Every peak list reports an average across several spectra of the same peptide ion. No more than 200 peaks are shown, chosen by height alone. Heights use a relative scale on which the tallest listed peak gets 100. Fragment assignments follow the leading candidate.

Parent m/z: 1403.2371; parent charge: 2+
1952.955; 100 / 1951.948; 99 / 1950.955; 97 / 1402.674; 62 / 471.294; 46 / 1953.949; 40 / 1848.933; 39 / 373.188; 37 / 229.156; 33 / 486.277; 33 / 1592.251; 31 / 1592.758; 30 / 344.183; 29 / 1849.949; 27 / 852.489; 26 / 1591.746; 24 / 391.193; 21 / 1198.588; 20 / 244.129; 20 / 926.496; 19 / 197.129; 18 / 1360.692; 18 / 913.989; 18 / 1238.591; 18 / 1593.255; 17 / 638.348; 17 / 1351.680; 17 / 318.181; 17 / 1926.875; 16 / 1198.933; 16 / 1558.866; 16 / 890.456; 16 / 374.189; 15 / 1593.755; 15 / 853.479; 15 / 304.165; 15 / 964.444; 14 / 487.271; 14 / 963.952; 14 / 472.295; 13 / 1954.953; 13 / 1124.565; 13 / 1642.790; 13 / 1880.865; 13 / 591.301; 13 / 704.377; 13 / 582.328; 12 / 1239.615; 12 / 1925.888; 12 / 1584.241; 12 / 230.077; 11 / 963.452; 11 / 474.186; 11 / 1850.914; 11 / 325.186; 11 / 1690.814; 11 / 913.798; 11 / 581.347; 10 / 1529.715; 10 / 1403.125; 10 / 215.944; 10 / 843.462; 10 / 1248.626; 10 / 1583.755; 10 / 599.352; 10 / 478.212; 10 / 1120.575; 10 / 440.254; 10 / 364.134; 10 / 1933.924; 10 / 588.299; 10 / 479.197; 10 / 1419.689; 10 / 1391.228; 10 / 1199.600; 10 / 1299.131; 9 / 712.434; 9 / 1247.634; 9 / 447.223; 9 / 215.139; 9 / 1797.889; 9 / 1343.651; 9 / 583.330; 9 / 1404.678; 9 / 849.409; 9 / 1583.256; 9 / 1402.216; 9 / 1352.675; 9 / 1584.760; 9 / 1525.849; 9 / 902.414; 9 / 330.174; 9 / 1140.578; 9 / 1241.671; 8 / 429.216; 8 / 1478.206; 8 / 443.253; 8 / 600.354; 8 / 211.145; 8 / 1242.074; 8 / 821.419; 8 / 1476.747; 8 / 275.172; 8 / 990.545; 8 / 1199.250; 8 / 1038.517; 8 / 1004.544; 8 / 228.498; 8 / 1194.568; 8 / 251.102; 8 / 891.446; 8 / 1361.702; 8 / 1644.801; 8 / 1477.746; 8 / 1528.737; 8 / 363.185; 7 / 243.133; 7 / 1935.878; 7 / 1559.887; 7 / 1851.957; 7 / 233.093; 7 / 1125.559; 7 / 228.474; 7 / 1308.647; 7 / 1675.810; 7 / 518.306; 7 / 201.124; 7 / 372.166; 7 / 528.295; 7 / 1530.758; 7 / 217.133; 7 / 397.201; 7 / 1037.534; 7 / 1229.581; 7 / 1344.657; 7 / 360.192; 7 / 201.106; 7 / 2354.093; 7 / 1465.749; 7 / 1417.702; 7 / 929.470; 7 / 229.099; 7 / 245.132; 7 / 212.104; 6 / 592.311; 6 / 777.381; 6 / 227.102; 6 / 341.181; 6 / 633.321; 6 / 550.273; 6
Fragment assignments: 1952.96 y17+2i, 1951.95 y17+i, 1950.96 y17, 1953.95 y17+3i, 197.13 b2-18, 1238.59 y10, 1351.68 y11, 890.46 y7, 1124.57 y9, 591.30 y5, 704.38 y6, 1239.62 y10+i, 478.21 y4, 1933.92 y17-17, 215.14 b2, 1352.68 y11+i, 891.45 y7+i, 363.19 y3, 1125.56 y9+i, 1037.53 y8, 592.31 y5+i
Proposed peptides:
#1 ITGIQITKAANDDLLNSFWLLDSEK | 90%
Chemical formula: C126H201N31O41
Monoisotopic mass: 2804.4596 Da
Matched intensity: 25%
Organism: Escherichia coli
Order not shown by the fragments: I1-T2, G3-K8, A9-L14, S23-K25

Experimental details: The sample under study is from Escherichia coli. Which fragmentation method? HCD.